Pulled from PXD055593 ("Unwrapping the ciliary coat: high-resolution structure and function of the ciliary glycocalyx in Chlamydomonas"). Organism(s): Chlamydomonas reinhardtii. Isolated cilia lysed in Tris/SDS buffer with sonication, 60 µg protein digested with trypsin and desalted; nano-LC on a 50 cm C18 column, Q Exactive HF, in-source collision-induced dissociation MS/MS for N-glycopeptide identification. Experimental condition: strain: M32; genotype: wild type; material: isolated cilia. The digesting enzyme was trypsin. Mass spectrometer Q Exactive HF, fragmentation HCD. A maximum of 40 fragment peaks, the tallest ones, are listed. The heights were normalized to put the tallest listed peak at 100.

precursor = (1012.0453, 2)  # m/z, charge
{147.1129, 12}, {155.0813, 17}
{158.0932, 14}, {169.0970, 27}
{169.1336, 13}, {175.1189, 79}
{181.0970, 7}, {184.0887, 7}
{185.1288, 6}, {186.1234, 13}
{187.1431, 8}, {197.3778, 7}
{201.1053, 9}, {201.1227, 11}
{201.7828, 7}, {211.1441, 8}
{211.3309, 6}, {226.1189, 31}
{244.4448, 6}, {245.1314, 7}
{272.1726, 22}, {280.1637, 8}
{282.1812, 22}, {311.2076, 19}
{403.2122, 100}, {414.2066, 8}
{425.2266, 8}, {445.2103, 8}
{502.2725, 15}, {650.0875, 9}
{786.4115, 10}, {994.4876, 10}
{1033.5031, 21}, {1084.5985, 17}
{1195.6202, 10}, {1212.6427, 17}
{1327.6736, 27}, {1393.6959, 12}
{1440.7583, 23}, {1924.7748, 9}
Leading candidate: LMGPALLDQAGGLNAVAQQR - 90%
Mods: none | Chemical formula: C86H147N27O27S | Explained intensity: 38% | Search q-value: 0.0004 | Order not shown by the fragments: L1-M2, G3-L6, Q9-V16, A17-Q19
Annotated peaks: 175.1189 is y1, 502.2725 is y4, 1212.6427 is y12, 1327.6736 is y13, 1440.7583 is y14, 245.1314 is b2, 158.0932 is y1-17, 414.2066 is y3-17, 1195.6202 is y12-17, 226.1189 is internal GPA, 282.1812 is internal PAL